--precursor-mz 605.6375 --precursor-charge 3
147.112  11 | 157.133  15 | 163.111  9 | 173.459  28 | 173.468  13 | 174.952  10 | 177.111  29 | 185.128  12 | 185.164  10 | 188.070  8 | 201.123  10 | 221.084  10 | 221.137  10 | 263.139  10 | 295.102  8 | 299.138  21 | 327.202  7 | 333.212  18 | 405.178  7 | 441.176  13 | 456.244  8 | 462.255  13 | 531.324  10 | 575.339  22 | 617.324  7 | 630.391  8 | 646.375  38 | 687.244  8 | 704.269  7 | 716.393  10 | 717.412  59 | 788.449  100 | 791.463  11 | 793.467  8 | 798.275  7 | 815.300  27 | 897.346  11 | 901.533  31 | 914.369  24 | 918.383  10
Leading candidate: YYNMDQVIAAALESVK [confident, 99%]
Precursor error: -0.8 ppm
Share of listed intensity explained: 66%
Measured neutral mass: 1813.891 Da
Stretches of unproven order: Y1-N3, M4-D5, S14-V15
Matched peaks: {"y1": 147.112, "y3": 333.212, "y4": 462.255, "y5": 575.339, "y6": 646.375, "y7": 717.412, "y8": 788.449, "y9": 901.533, "b3": 441.176, "b5": 687.244, "b6": 815.300, "b7": 914.369, "b6-NH3": 798.275, "b7-NH3": 897.346, "a2": 299.138, "internal IA-CO": 157.133, "internal IA": 185.128, "internal IAAA": 327.202, "internal DQVI": 456.244}

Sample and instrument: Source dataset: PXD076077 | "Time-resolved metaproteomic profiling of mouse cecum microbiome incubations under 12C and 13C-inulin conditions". enzyme=trypsin. The instrument in this experiment was Orbitrap Fusion; ions were fragmented by HCD.